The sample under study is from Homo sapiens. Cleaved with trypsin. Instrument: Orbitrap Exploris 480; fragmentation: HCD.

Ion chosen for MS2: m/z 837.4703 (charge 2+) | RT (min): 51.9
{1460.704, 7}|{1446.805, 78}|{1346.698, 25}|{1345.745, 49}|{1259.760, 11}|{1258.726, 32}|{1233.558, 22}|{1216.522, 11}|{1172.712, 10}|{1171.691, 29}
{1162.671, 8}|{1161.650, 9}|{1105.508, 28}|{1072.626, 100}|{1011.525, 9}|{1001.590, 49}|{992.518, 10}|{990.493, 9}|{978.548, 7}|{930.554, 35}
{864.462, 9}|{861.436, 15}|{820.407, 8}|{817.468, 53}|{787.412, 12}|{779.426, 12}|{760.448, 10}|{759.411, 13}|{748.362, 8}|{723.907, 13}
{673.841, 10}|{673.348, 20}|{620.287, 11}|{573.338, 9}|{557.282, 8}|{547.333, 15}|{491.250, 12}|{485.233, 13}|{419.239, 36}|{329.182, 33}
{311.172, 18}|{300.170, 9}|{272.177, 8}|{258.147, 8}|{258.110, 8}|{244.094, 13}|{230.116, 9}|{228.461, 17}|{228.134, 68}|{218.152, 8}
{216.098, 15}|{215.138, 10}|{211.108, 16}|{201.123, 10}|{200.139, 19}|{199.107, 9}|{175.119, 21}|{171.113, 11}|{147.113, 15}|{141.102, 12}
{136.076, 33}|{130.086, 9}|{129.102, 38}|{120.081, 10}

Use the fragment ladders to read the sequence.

The precursor m/z of 837.4703 at charge 2+ translates to a neutral mass of 1672.926 Da.

From a start of water plus a proton (19.018), the y ions read from the C-terminal end:
y1 175.119: +156.101 = R
y3 419.239: +244.120 = perhaps F + P, or L/I + M (order unknown)
y4 547.333: +128.094 = K
y6 760.448: +213.115 = perhaps G + R, or N + V (order unknown)
y7 817.468: +57.020 = G
y8 930.554: +113.086 = L/I
y9 1001.590: +71.036 = A
y10 1072.626: +71.036 = A
y11 1171.691: +99.065 = V
y12 1258.726: +87.035 = S
y14 1446.805: +188.079 = perhaps G + M, or S + T (order unknown)
Difference between MH+ and the last y ion: 227.13 = perhaps A + R, or L/I + N, or Q + V (order unknown)

The b ladder begins at 1.007 (a proton) and is read from the N-terminus:
b2 228.134: +227.127 = perhaps A + R, or L/I + N, or Q + V (order unknown)
b3 329.182: +101.048 = T
b ion 673.348: +344.166 = an unread stretch

Given the precursor mass, the b ion at 329.182 and the y ion at 1258.726 break bonds that are 87.03 apart: S

So far the sequence reads [227.127 Da]TSSVAALG[213.115 Da]K[244.120 Da]R, with masses in place of the unread parts. L is written for L/I.

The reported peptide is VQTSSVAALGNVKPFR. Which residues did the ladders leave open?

VQ accounts for the 227.127 gap (calc. 227.127).
NV accounts for the 213.115 gap (calc. 213.111).
PF accounts for the 244.120 gap (calc. 244.121).
The peptide's calculated mass is 1672.926 Da.

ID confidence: 99%
Assignments: [(175.119, "y_1+ +R"), (419.239, "y_3+ +PF"), (547.333, "y_4+ +K"), (760.448, "y_6+ +NV"), (817.468, "y_7+ +G"), (930.554, "y_8+ +L"), (1001.590, "y_9+ +A"), (1072.626, "y_10+ +A"), (1171.691, "y_11+ +V"), (1258.726, "y_12+ +S"), (1446.805, "y_14+ +TS"), (723.907, "y_14++"), (228.134, "b_2+ +VQ"), (329.182, "b_3+ +T"), (673.348, "b_7+"), (779.426, "y_15-NH3++"), (211.108, "b_2-NH3+"), (311.172, "b_3-H2O+"), (485.233, "b_5-H2O+"), (200.139, "a_2+"), (171.113, "VA internal"), (258.147, "SVA internal"), (120.081, "immonium F")]